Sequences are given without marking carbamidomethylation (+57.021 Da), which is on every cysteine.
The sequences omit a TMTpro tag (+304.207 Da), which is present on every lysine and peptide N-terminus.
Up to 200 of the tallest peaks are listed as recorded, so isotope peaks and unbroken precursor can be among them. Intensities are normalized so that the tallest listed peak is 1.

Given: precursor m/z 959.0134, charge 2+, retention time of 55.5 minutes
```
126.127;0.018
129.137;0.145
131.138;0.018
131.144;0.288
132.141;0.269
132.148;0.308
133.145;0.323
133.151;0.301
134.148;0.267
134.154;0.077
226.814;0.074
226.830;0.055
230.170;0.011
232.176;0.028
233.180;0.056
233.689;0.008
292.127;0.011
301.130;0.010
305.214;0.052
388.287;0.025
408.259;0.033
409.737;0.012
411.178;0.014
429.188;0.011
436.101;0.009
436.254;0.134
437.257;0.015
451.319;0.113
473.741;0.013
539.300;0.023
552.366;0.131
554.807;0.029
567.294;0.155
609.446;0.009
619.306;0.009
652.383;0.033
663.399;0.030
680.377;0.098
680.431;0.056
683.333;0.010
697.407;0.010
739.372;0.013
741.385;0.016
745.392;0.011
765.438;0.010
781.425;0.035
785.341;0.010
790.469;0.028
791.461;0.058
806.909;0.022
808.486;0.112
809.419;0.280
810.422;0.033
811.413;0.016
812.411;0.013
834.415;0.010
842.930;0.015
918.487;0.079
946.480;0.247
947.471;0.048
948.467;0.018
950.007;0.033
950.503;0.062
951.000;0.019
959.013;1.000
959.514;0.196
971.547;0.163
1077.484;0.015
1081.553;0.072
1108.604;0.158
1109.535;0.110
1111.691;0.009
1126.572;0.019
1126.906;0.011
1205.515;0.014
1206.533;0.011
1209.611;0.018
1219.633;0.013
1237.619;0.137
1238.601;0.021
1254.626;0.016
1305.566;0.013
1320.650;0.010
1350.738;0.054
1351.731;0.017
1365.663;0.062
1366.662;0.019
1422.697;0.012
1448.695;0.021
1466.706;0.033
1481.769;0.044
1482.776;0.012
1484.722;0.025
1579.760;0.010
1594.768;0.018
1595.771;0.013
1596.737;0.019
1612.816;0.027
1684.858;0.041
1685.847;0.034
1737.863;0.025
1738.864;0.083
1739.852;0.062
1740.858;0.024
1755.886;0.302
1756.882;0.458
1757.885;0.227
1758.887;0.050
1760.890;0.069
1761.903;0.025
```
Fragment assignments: reporter at 126.127; reporter at 129.137; reporter at 131.138; reporter at 131.144; reporter at 132.141; reporter at 132.148; reporter at 133.145; reporter at 133.151; reporter at 134.148; reporter at 134.154; int YQ at 292.127; int HY at 301.130; whole tag at 305.214; a1+ at 408.259; int HYQ at 429.188; b1+ at 436.254; b1+ M+1 at 437.257; y1+ at 451.319; b5++ at 473.741; a2+ at 539.300; y2+ at 552.366; y6++ at 554.807; b2+ at 567.294; b7++ at 619.306; a3+ at 652.383; y3-NH3+ at 663.399; b3+ at 680.377; y3+ at 680.431; b8++ at 683.333; y9++ at 741.385; a4+ at 781.425; y4-H2O+ at 790.469; y4-NH3+ at 791.461; y4+ at 808.486; b4+ at 809.419; b4+ M+1 at 810.422; a5+ at 918.487; b5+ at 946.480; p-H2O++ at 950.007; p-NH3++ at 950.503; p-NH3++ M+1 at 951.000; p++ at 959.013; p++ M+1 at 959.514; y5+ at 971.547; a6+ at 1081.553; y6+ at 1108.604; b6+ at 1109.535; y7-H2O+ at 1219.633; y8+ at 1350.738; y8+ M+1 at 1351.731; b8+ at 1365.663; b8+ M+1 at 1366.662; b9-H2O+ at 1448.695; b9+ at 1466.706; y9+ at 1481.769; y9+ M+1 at 1482.776
Putative IDs:
* MMLEHYQQTK (prob. 99%)
Calculated mass: 1916.0145 Da | Error: -1.2 ppm | Matched intensity: 72% | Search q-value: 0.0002 | Residues whose order the peaks leave open: none

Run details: Proteins were digested with trypsin. For these measurements the instrument was Orbitrap Fusion Lumos.